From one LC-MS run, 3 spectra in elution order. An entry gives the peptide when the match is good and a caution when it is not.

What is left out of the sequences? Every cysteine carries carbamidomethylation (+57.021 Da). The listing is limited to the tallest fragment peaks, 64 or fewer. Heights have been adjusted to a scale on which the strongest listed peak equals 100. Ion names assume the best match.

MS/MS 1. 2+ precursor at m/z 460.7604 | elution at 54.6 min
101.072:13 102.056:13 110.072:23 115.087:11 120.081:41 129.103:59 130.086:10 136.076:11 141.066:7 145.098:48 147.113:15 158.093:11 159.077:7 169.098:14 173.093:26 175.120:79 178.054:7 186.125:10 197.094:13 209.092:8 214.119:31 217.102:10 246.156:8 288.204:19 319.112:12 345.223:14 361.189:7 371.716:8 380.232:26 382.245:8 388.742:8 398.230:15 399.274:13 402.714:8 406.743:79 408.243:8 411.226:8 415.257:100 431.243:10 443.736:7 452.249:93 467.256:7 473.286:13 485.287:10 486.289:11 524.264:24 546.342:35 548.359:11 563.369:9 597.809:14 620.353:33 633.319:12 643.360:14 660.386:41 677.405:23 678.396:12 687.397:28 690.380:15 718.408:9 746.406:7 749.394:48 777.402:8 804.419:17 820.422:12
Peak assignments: nothing assigned
Potential peptides: no peptide assigned

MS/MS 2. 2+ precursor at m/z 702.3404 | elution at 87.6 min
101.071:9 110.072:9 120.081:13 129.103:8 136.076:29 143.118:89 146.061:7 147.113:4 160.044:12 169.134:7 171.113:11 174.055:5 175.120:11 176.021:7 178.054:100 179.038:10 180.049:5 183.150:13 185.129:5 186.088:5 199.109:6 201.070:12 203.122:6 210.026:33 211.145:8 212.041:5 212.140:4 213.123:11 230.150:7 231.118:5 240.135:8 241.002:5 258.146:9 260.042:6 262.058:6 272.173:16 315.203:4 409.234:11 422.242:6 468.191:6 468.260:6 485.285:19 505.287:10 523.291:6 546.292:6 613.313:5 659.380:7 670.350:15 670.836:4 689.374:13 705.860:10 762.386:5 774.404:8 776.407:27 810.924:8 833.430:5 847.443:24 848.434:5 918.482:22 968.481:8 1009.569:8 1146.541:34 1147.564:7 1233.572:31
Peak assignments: nothing assigned
Potential peptides: unassigned

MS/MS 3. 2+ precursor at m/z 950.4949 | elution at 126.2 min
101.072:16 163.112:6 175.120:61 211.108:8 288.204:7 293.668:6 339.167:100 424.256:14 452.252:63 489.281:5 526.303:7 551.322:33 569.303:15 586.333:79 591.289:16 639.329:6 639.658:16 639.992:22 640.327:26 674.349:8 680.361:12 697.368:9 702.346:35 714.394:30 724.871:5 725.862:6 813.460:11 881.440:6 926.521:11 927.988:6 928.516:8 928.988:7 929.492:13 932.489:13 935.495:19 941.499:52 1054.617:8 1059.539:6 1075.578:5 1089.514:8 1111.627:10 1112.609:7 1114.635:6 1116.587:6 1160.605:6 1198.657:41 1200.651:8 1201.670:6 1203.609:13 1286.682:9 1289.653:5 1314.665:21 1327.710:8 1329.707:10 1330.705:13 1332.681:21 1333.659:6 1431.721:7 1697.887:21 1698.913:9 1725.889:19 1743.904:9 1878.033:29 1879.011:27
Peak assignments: nothing assigned
Potential peptides: unidentified

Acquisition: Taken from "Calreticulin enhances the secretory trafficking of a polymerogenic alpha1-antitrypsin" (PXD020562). This one is from Homo sapiens. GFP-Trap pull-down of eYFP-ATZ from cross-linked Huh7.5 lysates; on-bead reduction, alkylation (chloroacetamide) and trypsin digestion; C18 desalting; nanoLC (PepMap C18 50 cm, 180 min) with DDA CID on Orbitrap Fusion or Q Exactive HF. Sample details: strain: Huh7.5; material: hepatoma cells; treatment: transfected with eYFP-ATZ; extract: GFP-Trap pull-down of eYFP-ATZ. Protein digestion was performed with trypsin. The spectra were recorded with HCD fragmentation.